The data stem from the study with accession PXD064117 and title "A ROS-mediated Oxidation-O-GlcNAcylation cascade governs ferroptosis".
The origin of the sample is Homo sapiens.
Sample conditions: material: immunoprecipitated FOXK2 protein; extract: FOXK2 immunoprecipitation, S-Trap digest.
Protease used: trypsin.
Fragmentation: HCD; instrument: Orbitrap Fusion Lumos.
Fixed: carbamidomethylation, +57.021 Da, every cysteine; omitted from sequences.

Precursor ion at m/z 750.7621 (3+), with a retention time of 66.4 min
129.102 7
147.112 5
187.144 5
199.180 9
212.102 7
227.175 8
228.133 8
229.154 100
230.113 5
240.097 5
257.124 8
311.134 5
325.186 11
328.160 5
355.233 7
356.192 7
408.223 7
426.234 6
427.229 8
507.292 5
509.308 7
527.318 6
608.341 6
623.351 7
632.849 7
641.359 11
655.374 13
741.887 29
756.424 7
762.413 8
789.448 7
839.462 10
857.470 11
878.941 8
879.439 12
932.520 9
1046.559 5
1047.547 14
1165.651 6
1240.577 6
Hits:
1. IIQTAQTTPVQTVTIVQQAPL (prob. 0.90)
Chemical formula: C100H172N26O32; Mass error: +0.6 ppm; Backbone bonds with an ion: 7 of 20; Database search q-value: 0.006; Taxon: Homo sapiens; Measured neutral mass: 2249.264 Da; Termini: one end was not made by the enzyme; Residues whose order the peaks leave open: T4-A5, P9-A19, P20-L21
Ions assigned: 229.154 is y2, 655.374 is b6, 325.186 is int. PVQ, 857.470 is b8, 839.462 is b8-H2O, 199.180 is a2, 227.175 is b2, 427.229 is int. VQQA, 228.133 is int. VQ, 257.124 is int. QQ, 356.192 is int. VQQ, 212.102 is int. QT-H2O, 355.233 is b3, 756.424 is b7, 509.308 is b5-H2O, 527.318 is b5, 426.234 is int. TPVQ, 328.160 is int. QQA, 230.113 is int. QT